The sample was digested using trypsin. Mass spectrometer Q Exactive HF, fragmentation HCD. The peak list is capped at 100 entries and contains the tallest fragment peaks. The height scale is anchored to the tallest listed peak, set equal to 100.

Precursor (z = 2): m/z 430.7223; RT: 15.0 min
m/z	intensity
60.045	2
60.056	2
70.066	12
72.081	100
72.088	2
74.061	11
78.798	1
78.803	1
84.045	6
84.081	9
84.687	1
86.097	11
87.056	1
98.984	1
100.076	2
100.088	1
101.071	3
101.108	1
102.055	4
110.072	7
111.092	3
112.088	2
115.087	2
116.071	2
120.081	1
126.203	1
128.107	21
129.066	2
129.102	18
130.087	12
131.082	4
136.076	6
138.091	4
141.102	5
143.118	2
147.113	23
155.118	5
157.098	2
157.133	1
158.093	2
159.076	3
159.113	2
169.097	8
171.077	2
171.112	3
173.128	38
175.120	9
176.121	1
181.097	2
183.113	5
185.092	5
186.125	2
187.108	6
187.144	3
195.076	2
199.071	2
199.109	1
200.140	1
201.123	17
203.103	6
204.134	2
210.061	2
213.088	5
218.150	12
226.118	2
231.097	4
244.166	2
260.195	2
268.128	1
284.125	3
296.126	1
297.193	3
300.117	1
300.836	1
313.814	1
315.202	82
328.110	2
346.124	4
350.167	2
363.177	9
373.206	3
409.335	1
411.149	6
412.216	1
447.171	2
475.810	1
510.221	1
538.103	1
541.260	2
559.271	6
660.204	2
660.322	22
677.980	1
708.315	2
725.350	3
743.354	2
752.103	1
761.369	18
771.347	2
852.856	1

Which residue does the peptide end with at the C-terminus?
Lysine [K].

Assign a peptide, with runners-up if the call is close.
VTTEDPAK [almost certain]

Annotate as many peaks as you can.
70.066  imm. P
72.081  imm. V
74.061  imm. T
84.045  imm. E-H2O
84.081  imm. K-NH3
101.108  imm. K
102.055  imm. E
129.102  y1-H2O+
130.087  y1-NH3+
141.102  internal PA-CO
147.113  y1+
169.097  internal PA
173.128  a2+
183.113  b2-H2O+
185.092  internal DP-CO
200.140  y2-H2O+
201.123  b2+
203.103  internal TT
213.088  internal DP
218.150  y2+
231.097  internal TE
284.125  internal DPA
297.193  y3-H2O+
315.202  y3+
346.124  internal TED
412.216  y4-H2O+
447.171  internal TTED
541.260  y5-H2O+
559.271  y5+
660.322  y6+
743.354  y7-H2O+
761.369  y7+

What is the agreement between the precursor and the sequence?
Error +1.5 ppm vs. calculated m/z 430.7216.

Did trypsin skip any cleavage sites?
There are none.

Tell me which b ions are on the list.
b2.

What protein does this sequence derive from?
Pyruvate carboxylase 1 (pyc-1, O17732, Caenorhabditis elegans), residues 373 to 380.